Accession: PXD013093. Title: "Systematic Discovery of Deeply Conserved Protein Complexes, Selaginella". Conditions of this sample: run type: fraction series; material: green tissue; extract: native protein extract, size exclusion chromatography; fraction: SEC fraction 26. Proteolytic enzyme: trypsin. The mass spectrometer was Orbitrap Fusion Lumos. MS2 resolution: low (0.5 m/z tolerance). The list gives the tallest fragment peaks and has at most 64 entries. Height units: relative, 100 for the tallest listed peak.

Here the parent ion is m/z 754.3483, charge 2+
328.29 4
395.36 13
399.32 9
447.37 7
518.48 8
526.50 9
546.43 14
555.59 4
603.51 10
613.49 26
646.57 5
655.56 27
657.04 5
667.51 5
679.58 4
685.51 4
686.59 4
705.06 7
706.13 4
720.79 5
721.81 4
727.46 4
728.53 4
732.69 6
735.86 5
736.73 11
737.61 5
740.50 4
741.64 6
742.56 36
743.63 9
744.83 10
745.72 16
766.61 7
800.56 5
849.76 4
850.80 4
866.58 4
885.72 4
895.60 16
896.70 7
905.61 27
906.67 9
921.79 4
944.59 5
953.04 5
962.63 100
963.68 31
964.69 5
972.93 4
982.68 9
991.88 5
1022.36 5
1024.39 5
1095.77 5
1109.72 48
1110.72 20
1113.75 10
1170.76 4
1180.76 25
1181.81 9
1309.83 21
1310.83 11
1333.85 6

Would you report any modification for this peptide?
Modifications to report: none.

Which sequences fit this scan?
VVEAFGYESMGYR (0.99)

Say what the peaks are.
y8 = 962.63; y9 = 1109.72; y6 = 742.56; y8 isotope = 963.68; y11 2+ = 655.56; y7 = 905.61; y5 = 613.49; y10 = 1180.76; y11 = 1309.83; y9 isotope = 1110.72; precursor-H2O 2+ = 745.72; b8 = 895.60; b5 = 546.43; y3 = 395.36; y11 isotope = 1310.83; b10 = 1113.75; b6 = 603.51; y10 isotope = 1181.81; y4 = 526.50; y6 isotope = 743.63; y7 isotope = 906.67; b9 = 982.68; b4 = 399.32; a5 = 518.48; b8 isotope = 896.70; y12 2+ = 705.06; b7 = 766.61; b12 = 1333.85; y8-H2O = 944.59; b10-H2O = 1095.77; y9 2+ = 555.59; b11 = 1170.76; b3 = 328.29